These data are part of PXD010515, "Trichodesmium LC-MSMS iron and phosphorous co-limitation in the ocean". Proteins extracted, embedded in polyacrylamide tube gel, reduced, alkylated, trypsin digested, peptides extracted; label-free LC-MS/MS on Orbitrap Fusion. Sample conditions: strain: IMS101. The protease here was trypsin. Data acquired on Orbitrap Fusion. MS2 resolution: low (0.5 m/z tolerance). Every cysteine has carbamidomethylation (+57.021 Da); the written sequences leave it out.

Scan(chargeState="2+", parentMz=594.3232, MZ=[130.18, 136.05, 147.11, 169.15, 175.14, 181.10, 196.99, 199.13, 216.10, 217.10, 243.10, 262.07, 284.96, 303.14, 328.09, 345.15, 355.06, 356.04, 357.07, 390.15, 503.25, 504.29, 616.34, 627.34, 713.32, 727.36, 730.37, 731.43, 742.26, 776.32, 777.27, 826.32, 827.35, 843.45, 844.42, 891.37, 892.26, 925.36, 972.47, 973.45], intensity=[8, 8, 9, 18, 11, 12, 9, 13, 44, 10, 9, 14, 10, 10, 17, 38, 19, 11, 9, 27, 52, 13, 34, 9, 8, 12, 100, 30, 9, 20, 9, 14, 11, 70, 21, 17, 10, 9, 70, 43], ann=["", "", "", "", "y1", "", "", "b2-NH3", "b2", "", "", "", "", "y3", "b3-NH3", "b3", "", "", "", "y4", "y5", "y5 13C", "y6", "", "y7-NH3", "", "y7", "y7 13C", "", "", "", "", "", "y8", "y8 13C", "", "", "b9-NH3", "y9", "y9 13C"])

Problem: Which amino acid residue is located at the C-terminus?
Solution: Arginine, i.e. R.

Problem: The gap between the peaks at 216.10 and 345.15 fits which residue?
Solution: The separation is 129.05, consistent with glutamate (E) at residue mass 129.04.

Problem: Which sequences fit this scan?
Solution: SQEINILSGAR
Match confidence: almost certain, 99%

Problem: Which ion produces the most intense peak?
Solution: The annotation at m/z 730.37 is y7, which stands for the last 7 residues (NILSGAR), charge 1+.

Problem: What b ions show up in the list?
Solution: b2 and b3.

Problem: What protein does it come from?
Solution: Major facilitator superfamily MFS_1 (Tery_3273, Q10ZD9), residues 214 to 224.